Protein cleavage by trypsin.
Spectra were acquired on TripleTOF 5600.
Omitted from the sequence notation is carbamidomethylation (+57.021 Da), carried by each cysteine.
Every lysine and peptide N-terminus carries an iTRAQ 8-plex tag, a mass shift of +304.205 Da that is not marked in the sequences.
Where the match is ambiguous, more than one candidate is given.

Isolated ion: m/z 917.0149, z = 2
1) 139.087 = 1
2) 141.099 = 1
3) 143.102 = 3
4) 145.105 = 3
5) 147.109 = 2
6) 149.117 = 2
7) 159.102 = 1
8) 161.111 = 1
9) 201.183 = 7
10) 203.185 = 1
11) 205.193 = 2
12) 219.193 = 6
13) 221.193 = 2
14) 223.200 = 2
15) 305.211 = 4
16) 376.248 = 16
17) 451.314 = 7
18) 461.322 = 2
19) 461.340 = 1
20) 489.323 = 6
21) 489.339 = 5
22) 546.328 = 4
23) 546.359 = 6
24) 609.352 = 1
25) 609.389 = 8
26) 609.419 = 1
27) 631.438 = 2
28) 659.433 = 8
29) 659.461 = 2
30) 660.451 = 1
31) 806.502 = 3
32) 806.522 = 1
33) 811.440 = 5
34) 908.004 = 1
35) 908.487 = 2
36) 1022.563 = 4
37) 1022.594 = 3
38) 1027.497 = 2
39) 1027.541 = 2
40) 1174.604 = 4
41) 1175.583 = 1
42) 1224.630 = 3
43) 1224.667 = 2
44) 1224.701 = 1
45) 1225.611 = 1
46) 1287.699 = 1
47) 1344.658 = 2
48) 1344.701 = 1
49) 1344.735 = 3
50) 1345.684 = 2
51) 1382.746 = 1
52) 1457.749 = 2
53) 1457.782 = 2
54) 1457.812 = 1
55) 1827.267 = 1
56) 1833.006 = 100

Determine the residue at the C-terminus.
Residue: lysine (K).

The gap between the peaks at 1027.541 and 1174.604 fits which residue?
The residue mass of phenylalanine (F) is 147.068, which matches the gap of 147.063.

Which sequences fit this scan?
  ALGIFTDSDGTK [99%]

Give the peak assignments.
- y1 +K, 451.314
- y3 +GT, 609.389
- y5 +SD, 811.440
- y7 +TD, 1027.541
- y8 +F, 1174.604
- y10 +GI, 1344.701
- y11 +L, 1457.782
- b1 +A, 376.248
- b2 +L, 489.339
- b3 +G, 546.359
- b4 +I, 659.433
- b5 +F, 806.502
- b7 +TD, 1022.594
- b9 +SD, 1224.630
- a2, 461.340
- p-H2O++, 908.004
- p-NH3++, 908.487
- whole tag, 305.211

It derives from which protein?
Kunitz trypsin inhibitor 4 (B4UWB2), residues 173 to 184 (not unique: other genes encoding it, 2).